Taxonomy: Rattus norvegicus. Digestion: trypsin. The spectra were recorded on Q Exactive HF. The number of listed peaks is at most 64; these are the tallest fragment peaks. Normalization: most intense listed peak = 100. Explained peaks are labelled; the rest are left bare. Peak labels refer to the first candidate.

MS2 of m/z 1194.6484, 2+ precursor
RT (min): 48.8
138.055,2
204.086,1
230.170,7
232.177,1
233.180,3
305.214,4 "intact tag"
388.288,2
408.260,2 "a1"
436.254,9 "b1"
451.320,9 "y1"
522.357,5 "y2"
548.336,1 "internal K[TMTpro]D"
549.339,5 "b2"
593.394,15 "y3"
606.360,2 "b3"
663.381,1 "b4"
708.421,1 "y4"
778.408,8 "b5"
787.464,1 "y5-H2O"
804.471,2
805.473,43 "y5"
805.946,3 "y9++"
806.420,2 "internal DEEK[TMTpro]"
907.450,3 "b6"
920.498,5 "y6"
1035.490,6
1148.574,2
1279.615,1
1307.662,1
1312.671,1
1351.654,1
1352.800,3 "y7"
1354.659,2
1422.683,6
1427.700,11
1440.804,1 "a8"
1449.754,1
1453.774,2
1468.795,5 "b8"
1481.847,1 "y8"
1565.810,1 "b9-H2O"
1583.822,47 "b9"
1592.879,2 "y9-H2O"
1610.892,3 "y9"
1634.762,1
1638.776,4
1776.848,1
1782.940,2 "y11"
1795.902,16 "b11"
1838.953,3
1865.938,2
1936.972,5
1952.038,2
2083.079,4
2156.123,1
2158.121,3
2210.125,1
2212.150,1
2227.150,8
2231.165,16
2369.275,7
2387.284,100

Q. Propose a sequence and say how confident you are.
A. [TMTpro]-MLGGDEEK[TMTpro]DPDAAK[TMTpro]
Probability: 99%